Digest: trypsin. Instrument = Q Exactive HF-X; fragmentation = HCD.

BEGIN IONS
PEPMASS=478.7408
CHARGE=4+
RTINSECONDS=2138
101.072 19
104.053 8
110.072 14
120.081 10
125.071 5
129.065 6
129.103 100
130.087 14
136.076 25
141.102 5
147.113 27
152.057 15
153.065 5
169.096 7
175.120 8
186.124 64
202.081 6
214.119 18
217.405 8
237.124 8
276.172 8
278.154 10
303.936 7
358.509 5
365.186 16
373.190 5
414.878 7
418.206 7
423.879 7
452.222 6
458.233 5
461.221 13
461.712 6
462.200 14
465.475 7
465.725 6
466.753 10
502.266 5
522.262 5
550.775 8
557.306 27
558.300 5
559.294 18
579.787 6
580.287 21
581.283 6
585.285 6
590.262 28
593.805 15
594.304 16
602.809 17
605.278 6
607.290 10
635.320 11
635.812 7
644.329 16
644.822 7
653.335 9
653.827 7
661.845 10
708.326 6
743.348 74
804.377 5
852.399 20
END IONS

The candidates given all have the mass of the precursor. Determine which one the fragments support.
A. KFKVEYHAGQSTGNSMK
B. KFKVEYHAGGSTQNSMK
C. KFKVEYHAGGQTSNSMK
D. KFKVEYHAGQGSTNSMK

Option B. Matched b and y ion counts: 7 for A, 12 for B, 8 for C and 8 for D.

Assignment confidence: 99%
Matched peaks: [(101.072, "imm. Q"), (104.053, "imm. M"), (110.072, "imm. H"), (120.081, "imm. F"), (129.065, "internal-AG"), (129.103, "y(1)-H2O"), (130.087, "y(1)-NH3"), (136.076, "imm. Y"), (147.113, "y(1)"), (202.081, "internal-NS"), (276.172, "b(2)"), (278.154, "y(2)"), (365.186, "y(3)"), (458.233, "b(7)-NH3++"), (461.221, "y(4)-H2O"), (462.200, "y(4)-NH3"), (466.753, "b(7)++"), (502.266, "b(8)++"), (522.262, "b(9)-NH3++"), (550.775, "b(10)-NH3++"), (559.294, "b(10)++"), (590.262, "y(5)-NH3"), (593.805, "b(11)-H2O++"), (594.304, "b(11)-NH3++"), (602.809, "b(11)++"), (607.290, "y(5)"), (644.329, "b(12)-H2O++"), (644.822, "b(12)-NH3++"), (653.335, "b(12)++"), (708.326, "y(6)"), (852.399, "y(8)")]